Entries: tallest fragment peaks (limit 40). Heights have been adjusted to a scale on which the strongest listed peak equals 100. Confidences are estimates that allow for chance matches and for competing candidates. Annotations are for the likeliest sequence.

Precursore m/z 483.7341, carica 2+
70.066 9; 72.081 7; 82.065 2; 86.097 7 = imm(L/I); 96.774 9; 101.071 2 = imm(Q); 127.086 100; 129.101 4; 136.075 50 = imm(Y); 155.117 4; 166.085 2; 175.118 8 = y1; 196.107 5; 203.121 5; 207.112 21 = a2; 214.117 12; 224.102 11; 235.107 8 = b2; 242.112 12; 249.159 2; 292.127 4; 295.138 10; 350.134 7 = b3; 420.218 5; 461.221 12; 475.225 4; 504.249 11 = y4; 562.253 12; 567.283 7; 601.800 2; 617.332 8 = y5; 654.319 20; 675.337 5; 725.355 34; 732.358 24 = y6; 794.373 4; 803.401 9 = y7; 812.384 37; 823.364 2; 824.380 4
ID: YADLSQNR (99%)
Modifications: none; Error: -3.1 ppm; Explained intensity: 31%; Observed mass: 965.454 Da

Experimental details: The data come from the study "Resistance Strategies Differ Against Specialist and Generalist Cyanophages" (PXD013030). The study examines how naturally resistant marine Synechococcus cyanobacteria resist infection by specialist and generalist cyanophages, and whether resistance acts outside the cell (blocking entry) or inside it (arrest during infection). Proteomics was run on cyanobacterial cultures infected with cyanophages, plus an uninfected culture. Recorded for this sample: organism: Synechococcus; treatment: cyanophage infection. Digestion of the proteins employed trypsin. The fragmentation method was HCD, and the measurements were made on Q Exactive.